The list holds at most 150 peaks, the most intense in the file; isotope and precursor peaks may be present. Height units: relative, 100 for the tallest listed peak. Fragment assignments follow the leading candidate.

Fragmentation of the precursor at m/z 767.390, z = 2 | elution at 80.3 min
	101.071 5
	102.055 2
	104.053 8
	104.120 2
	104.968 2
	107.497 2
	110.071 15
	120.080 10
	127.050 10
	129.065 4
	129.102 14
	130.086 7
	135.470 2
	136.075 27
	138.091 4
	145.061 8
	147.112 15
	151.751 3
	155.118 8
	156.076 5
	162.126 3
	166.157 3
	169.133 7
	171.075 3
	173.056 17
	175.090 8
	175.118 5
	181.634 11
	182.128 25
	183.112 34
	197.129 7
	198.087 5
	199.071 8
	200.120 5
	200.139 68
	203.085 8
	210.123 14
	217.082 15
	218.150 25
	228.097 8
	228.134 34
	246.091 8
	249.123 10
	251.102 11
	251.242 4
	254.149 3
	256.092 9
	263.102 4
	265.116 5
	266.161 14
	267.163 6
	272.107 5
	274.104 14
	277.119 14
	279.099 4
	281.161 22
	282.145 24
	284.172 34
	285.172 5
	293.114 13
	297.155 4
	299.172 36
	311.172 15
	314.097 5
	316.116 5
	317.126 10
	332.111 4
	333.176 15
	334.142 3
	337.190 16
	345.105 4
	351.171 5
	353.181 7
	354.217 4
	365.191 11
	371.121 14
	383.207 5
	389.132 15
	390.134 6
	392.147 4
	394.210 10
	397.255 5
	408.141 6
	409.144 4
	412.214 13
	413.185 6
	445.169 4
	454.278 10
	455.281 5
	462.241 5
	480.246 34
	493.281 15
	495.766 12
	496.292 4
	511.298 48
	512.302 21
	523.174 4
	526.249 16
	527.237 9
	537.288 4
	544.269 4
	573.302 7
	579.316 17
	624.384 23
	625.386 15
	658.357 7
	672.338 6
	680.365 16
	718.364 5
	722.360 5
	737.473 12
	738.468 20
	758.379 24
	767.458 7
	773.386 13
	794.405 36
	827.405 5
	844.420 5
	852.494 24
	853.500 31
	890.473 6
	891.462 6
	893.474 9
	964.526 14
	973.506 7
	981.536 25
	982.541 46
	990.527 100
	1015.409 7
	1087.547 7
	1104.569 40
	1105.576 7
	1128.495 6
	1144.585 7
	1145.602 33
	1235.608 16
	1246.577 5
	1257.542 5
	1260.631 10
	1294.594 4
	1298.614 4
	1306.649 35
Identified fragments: y1 +K at 147.11; y2 +A at 218.15; y3 +D at 333.18; y4 +F at 480.25; y5 +V at 579.32; y6 +T at 680.37; y7 +N at 794.41; y8 +V at 893.47; y9 +P at 990.53; y9²⁺ at 495.77; y10 +N at 1104.57; y11 +M at 1235.61; y12 +A at 1306.65; b2 +QV at 228.13; b3 +A at 299.17; y1-H2O at 129.10; y1-NH3 at 130.09; y4-H2O at 462.24; y9-NH3 at 973.51; y10-NH3 at 1087.55; y10-NH3²⁺ at 544.27; b2-H2O at 210.12; b3-H2O at 281.16; b3-NH3 at 282.15; b4-NH3 at 413.19; b5-H2O at 526.25; b5-NH3 at 527.24; b7-H2O at 722.36; b12-H2O at 1298.61; a1 at 101.07; a2 at 200.14; parent-H2O²⁺ at 758.38; int. PV-CO at 169.13; int. AM-CO at 175.09; int. PV at 197.13; int. AM at 203.09; int. MN at 246.09; int. FD at 263.10; int. NPV at 311.17; int. AMN at 317.13; int. FDA at 334.14; int. PVNTVF at 658.36; imm. M at 104.05; imm. F at 120.08; y10+i at 1105.58
Leading candidate: QVAMNPVNTVFDAK (very strong)
PTMs: none | Calculated monoisotopic mass: 1532.7657 Da | Termini: one end was not made by the enzyme | Order taken from the database: Q1-V2

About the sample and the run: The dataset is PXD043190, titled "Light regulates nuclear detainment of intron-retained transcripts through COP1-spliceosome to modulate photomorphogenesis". Material from Arabidopsis thaliana was analysed. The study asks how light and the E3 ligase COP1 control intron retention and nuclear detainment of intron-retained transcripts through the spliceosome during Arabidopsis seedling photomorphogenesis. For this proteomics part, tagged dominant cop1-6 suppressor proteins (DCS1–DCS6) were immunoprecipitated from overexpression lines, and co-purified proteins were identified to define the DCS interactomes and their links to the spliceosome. Sample conditions: genotype: DCS2 overexpression (YFP tag); treatment: immunoprecipitation bait DCS2 (YFP tag). Digestion protease: trypsin. Mass spectrometer: Orbitrap Fusion. Fragmentation method: HCD.